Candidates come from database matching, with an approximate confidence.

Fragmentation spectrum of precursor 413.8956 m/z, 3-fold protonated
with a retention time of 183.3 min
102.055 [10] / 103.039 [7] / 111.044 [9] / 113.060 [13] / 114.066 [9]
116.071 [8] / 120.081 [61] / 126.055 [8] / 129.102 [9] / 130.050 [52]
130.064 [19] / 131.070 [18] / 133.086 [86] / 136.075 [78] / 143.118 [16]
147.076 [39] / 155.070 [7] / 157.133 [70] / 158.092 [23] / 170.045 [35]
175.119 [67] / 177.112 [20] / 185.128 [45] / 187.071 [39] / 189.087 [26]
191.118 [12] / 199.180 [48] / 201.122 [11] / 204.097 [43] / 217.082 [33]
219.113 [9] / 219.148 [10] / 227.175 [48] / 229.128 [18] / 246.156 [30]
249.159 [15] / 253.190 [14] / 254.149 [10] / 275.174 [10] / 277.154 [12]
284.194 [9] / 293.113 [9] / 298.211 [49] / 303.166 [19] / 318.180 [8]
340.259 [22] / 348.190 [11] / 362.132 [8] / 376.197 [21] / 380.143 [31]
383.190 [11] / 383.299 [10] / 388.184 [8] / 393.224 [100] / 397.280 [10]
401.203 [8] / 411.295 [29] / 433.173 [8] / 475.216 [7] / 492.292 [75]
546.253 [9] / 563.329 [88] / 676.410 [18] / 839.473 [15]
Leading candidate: ALSEYLAVFAR - very high
Chemical formula: C58H90N14O16
Precursor mass error: -0.8 ppm
Explained intensity: 57%
Cleavages seen: 8 of 10
Organism: Homo sapiens
Stretches of unproven order: A1-L2, S3-E4
Fragment matches: y_3 = 393.224; y_5 = 563.329; immonium Y = 136.075; y_4 = 492.292; a_2 = 157.133; y_1 = 175.119; immonium F = 120.081; b_2 = 185.128; SE internal = 217.082; SEY internal = 380.143; y_2 = 246.156; SE-CO internal = 189.087; y_1-NH3 = 158.092; y_3-NH3 = 376.197; y_2-NH3 = 229.128; y_6 = 676.410; y_7 = 839.473; YL-CO internal = 249.159; FA-CO internal = 191.118; YL internal = 277.154; YLA internal = 348.190; b_4-H2O = 383.190; LS internal = 201.122; b_3-H2O = 254.149; immonium E = 102.055; FA internal = 219.113; LAV internal = 284.194; b_5-H2O = 546.253; EY internal = 293.113; SEY-H2O internal = 362.132; b_4 = 401.203; AVF internal = 318.180

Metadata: The biological material was derived from Homo sapiens. Sample details: material: fibroblast cells; treatment: interleukin 1-beta; extract: nuclear protein fraction; method: data-dependent LC-MS/MS, Q Exactive, label-free. The protease here was trypsin. Acquired with HCD fragmentation.